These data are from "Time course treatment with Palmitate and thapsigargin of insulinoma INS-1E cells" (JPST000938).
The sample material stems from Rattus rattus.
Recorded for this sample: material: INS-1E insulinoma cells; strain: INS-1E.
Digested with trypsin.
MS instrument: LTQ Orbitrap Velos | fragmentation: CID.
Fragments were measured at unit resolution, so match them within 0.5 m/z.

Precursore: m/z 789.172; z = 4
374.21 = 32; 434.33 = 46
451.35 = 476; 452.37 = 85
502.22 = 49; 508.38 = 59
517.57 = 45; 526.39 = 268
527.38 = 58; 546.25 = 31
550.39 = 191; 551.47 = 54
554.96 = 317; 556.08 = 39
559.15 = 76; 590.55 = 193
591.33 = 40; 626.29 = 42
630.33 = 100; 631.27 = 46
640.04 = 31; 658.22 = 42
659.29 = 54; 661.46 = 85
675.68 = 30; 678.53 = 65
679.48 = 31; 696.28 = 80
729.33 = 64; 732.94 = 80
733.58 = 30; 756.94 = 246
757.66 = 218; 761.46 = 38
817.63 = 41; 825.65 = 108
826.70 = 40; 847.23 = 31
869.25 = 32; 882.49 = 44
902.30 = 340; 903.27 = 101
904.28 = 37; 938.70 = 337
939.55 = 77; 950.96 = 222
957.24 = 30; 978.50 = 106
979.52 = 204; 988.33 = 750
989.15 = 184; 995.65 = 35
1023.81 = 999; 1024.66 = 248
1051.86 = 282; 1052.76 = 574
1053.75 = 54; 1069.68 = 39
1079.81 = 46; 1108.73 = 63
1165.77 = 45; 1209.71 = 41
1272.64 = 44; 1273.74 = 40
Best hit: [iTRAQ8plex]-EM[Oxidation]TEALGPGTIRDLAVAGPEM[Oxidation]QVK[iTRAQ8plex]
Confidence in the match: firm
PTMs: an iTRAQ 8-plex tag on the N-terminus, oxidation on M2, oxidation on M21 and an iTRAQ 8-plex tag on K24 | Formula: C121[13C]14H229N35[15N]2O44S2 | Monoisotopic mass: 3152.6671 Da | Backbone bonds with an ion: 12 of 23 | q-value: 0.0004 | Order not shown by the fragments: M2-A5, P8-A15, P19-E20
Peak annotations:
- y1, 451.35
- y2, 550.39
- y3, 678.53
- y4, 825.65
- y6^2, 526.39
- y7, 1108.73
- y7^2, 554.96
- y8^2, 590.55
- b1, 434.33
- b5, 882.49
- b6, 995.65
- b7, 1052.76
- b15^2, 938.70
- b16^2, 988.33
- b17^2, 1023.81
- y3-17, 661.46
- y6 or y17^2, 1051.86
- y1+i, 452.37
- y2+i, 551.47
- y3+i, 679.48
- y4+i, 826.70
- b7+i, 1053.75